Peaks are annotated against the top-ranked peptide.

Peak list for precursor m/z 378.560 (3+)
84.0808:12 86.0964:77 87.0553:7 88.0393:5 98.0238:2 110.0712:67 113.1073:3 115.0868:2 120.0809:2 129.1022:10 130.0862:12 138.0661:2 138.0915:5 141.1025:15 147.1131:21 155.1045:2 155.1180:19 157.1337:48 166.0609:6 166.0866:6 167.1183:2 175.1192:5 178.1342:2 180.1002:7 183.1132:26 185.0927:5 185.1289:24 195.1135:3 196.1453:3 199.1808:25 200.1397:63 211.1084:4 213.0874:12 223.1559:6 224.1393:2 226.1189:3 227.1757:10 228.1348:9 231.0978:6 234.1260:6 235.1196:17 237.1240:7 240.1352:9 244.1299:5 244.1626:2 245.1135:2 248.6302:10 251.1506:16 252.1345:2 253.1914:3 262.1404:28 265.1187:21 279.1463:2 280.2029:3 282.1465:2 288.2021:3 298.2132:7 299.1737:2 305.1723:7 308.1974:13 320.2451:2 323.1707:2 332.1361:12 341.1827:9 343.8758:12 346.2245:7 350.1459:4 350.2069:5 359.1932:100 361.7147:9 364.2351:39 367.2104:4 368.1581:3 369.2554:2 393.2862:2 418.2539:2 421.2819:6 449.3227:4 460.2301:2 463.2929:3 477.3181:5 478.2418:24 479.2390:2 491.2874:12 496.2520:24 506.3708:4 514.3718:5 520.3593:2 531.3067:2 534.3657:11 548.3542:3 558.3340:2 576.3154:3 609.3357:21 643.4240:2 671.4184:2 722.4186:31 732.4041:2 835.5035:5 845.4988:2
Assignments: 147.1131 (y(1) +K) | 262.1404 (y(2) +D) | 359.1932 (y(3) +P) | 180.1002 (y(3)^2+) | 496.2520 (y(4) +H) | 248.6302 (y(4)^2+) | 609.3357 (y(5) +L) | 305.1723 (y(5)^2+) | 722.4186 (y(6) +L) | 361.7147 (y(6)^2+) | 835.5035 (y(7) +L) | 418.2539 (y(7)^2+) | 228.1348 (b(2) +NL) | 299.1737 (b(3) +A) | 129.1022 (y(1)-18) | 130.0862 (y(1)-17) | 244.1299 (y(2)-18) | 245.1135 (y(2)-17) | 341.1827 (y(3)-18) | 478.2418 (y(4)-18) | 211.1084 (b(2)-17) | 282.1465 (b(3)-17) | 87.0553 (a(1)) | 200.1397 (a(2)) | 157.1337 (internal-LA-28) | 185.0927 (internal-PD-28) | 185.1289 (internal-LA) | 199.1808 (internal-LL-28) | 213.0874 (internal-PD) | 223.1559 (internal-LH-28) | 227.1757 (internal-LL) | 235.1196 (internal-HP) | 251.1506 (internal-LH) | 298.2132 (internal-LAL) | 350.1459 (internal-HPD) | 364.2351 (internal-LLH) | 477.3181 (internal-LLLH) | 84.0808 (imm. K-17) | 86.0964 (imm. L/I) | 88.0393 (imm. D) | 110.0712 (imm. H)
Best candidate: NLALLLHPDK (confident)
PTMs: none; Backbone bonds with an ion: 8 of 9; Protein's organism: Toxoplasma gondii

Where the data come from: Material from Toxoplasma gondii ME49 was analysed. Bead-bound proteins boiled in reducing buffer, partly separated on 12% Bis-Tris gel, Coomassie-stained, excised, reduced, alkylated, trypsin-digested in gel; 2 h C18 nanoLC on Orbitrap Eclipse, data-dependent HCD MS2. Recorded for this sample: strain: ME49; extract: in-gel tryptic digest. Proteolytic enzyme: trypsin. The instrument in this experiment was Orbitrap Eclipse.